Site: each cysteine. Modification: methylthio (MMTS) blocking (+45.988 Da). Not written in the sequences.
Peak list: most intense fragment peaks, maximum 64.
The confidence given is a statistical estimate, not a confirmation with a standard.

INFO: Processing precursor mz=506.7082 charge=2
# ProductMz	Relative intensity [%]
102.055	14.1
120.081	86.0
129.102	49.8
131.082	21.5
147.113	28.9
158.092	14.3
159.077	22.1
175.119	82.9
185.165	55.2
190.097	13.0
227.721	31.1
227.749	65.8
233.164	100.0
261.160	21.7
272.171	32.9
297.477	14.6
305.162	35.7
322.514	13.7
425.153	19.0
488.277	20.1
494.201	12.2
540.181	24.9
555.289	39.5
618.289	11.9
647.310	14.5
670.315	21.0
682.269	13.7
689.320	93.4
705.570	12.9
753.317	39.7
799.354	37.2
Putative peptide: TGSNIDCEK - 0.90
Mods: only the fixed ones | Elemental formula: C38H65N11O17S2 | Calculated mass: 1011.4001 Da | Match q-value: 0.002 | Protein: Caspase-9 (CASP9, P55211) | Location: 181-189 | Residues whose order the peaks leave open: T1-G2, S3-I5, C7-E8
Assigned peaks:
| m/z | ion |
|---|---|
| 102.06 | imm. E |
| 129.10 | y1-18 |
| 131.08 | a2 |
| 147.11 | y1 |
| 159.08 | b2 |
| 425.15 | y3 |
| 540.18 | y4 |

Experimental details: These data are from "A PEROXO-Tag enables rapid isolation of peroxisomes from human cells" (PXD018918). Species sampled: Homo sapiens. Recorded for this sample: strain: HEK293T; material: whole-cell lysate; extract: none (whole-cell digest); pool: Control-PEROXO and HA-PEROXO cells combined, high pH fractionated. Protease: trypsin. Acquisition instrument: Q Exactive HF-X.